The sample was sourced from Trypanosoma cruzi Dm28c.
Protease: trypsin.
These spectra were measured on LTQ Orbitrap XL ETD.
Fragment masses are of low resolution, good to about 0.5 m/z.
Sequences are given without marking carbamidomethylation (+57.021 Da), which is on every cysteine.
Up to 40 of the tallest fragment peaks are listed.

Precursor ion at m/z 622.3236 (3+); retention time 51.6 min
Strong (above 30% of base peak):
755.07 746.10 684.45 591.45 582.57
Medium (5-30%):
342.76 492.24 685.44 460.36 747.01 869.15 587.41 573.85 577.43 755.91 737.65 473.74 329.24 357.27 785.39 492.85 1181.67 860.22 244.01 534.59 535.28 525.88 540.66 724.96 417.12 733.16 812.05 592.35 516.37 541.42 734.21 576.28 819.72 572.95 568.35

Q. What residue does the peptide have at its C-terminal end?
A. R = arginine.

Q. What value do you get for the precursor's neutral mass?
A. 1863.949 Da, calculated as (m/z − 1.00728) × 3.

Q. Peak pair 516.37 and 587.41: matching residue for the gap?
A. It works out to 71.04, which fits alanine (A) (residue mass 71.04).

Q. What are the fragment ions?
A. 417.12: y3; 516.37: y4; 587.41: y5; 684.45: y6; 342.76: y6^2; 785.39: y7; 755.07: y13^2; 869.15: y15^2; 244.01: b3; 357.27: b4; 540.66: b10^2; 1181.67: b11; 591.45: b11^2; 724.96: b14^2; 746.10: y13-18^2; 860.22: y15-18^2; 582.57: b11-18^2; 329.24: a4; 685.44: y6 13C

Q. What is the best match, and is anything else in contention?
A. GADIPDHVFQTPAVIER - secure

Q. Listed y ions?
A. y3, y4, y5, y6, y7, y13 and y15.

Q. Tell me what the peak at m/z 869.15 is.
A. m/z 869.15 is labelled y15^2, which refers to the last 15 residues (DIPDHVFQTPAVIER), charge 2+.